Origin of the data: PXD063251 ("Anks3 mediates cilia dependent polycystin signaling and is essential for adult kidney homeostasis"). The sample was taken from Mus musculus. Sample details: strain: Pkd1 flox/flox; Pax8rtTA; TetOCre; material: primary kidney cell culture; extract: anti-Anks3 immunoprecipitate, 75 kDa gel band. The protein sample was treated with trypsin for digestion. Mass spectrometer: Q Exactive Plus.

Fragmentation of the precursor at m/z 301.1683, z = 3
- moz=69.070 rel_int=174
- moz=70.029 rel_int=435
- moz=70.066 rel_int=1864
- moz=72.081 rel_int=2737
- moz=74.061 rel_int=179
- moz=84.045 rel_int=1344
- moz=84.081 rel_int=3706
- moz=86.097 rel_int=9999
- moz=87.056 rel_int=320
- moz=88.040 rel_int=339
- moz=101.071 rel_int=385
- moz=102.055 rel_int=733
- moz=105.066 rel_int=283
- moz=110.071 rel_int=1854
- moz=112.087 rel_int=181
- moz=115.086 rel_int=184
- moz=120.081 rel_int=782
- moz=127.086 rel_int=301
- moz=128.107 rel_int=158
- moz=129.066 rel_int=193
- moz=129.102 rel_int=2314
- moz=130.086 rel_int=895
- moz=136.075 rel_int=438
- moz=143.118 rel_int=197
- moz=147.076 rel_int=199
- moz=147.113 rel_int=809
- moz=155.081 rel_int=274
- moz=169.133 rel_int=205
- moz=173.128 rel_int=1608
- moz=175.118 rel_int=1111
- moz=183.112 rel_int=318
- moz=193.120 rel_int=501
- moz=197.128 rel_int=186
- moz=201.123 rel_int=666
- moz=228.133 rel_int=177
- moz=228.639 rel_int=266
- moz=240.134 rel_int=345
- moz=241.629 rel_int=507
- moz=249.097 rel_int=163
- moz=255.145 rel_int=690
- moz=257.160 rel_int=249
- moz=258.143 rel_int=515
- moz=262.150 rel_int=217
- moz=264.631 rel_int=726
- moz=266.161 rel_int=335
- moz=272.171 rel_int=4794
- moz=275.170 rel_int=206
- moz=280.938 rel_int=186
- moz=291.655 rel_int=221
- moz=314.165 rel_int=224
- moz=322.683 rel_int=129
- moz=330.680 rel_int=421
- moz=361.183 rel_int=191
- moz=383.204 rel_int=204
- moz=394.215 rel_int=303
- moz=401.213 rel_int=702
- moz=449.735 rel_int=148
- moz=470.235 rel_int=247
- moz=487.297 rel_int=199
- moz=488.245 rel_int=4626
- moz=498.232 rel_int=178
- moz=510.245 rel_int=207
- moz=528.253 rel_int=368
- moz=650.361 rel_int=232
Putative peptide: HKFDVQK, probability 95%
Modifications: none; Formula: C41H64N12O11; Precursor mass error: +1.5 ppm; Share of listed intensity explained: 34%; Organism: Mus musculus
Marked peaks: 84.081: imm K-NH3 | 72.081: imm V | 129.102: y1-H2O | 110.071: imm H | 84.045: imm Q-NH3 | 130.086: y1-NH3 | 147.113: y1 | 120.081: imm F | 264.631: b4++ | 258.143: y2-NH3 | 101.071: imm Q | 528.253: b4 | 88.040: imm D | 266.161: b2 | 257.160: y2-H2O | 314.165: b5++ | 510.245: b4-H2O | 275.170: y2 | 74.061: y1++